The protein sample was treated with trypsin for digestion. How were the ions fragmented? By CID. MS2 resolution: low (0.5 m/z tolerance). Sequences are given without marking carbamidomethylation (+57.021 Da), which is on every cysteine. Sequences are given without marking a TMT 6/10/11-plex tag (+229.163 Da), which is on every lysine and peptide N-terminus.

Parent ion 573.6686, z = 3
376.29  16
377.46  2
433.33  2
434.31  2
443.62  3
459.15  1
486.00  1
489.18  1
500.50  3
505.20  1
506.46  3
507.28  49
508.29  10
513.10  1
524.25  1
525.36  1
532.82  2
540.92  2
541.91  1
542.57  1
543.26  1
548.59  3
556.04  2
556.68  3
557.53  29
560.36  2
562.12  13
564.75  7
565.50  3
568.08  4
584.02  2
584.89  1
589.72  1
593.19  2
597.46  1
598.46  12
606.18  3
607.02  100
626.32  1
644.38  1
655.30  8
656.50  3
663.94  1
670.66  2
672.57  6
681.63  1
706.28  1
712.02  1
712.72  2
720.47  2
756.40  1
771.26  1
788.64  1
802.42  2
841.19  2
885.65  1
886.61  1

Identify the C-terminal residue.
Lysine, K.

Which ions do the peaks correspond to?
376.29 [y1 +K], 507.28 [y2 +M], 606.18 [y3 +V], 532.82 [y7++], 655.30 [b4], 500.50 [b7++ +TEN], 557.53 [b8++ +N], 607.02 [b9++ +V], 672.57 [b10++ +M], 377.46 [y1 isotope], 508.29 [y2 isotope]

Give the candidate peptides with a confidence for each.
NVLVTENNVMK - near certain

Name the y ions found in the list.
y1, y2, y3 and y7.